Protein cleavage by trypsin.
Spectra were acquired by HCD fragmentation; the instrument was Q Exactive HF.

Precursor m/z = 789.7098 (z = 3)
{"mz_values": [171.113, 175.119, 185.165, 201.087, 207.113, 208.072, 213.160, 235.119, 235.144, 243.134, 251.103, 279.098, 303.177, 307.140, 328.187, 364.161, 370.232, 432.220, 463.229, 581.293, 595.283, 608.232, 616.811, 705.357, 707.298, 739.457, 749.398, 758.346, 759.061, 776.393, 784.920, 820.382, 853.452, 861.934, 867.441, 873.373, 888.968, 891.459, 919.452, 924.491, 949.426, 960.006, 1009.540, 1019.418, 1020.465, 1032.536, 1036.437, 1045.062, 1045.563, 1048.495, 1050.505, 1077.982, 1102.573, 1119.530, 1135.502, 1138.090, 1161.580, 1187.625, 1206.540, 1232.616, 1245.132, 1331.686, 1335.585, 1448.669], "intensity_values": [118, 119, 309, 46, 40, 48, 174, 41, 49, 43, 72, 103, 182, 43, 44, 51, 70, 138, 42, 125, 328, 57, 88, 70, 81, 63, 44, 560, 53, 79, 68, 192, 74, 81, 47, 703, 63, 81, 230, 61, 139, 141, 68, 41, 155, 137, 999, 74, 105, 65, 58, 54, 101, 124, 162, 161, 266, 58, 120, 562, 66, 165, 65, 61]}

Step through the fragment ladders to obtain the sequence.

The precursor at m/z 789.7098 with charge 3+ has a neutral mass of 2366.108 Da.

y series | from C-terminus | start H2O + H+ (19.018):
y1 175.119: +156.101 = R
y2 303.177: +128.058 = Q
y3 432.220: +129.043 = E
y4 595.283: +163.063 = Y
y5 758.346: +163.063 = Y
y6 873.373: +115.027 = D
y7 1036.437: +163.064 = Y
y8 1135.502: +99.065 = V
y9 1206.540: +71.038 = A
y10 1335.585: +129.045 = E
y11 1448.669: +113.084 = L/I
Step from the final y ion to the whole peptide (MH+): 918.45 = an unassigned stretch

From the N-terminus, the b series, with one proton (1.007) as its origin:
b2 213.160: +212.153 = possibly L/I + V
b3 328.187: +115.027 = D
b? 820.382: +492.195 = an unassigned stretch
b? 919.452: +99.070 = V
b? 1032.536: +113.084 = L/I
b? 1161.580: +129.044 = E
b? 1232.616: +71.036 = A
b? 1331.686: +99.070 = V

Sequence with mass gaps: [212.153 Da]D[492.195 Da]VLEAVYDYYEQR. I and L are not distinguished.

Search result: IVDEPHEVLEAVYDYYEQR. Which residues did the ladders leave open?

The gap of 212.153 is IV, calculated 212.152.
The gap of 492.195 is EPHE, calculated 492.197.
Its calculated mass is 2366.107 Da, and the precursor gives 2366.108.

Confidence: near certain, 99%
Assignments:
internal AV 171.113
y1 175.119
a2 185.165
internal EA 201.087
b2 213.160
internal PH 235.119
internal LE 243.134
internal YD-28 251.103
internal YD 279.098
y2 303.177
b3 328.187
internal EPH 364.161
y3 432.220
internal PHEV 463.229
b10^2 581.293
y4 595.283
b11^2 616.811
internal PHEVLE 705.357
y5 758.346
b7 820.382
y6 873.373
a8 891.459
b8 919.452
y7-17 1019.418
y16^2 1020.465
b9 1032.536
y7 1036.437
y17^2 1077.982
y8 1135.502
b10 1161.580
y9 1206.540
b11 1232.616
b12 1331.686
y10 1335.585
y11 1448.669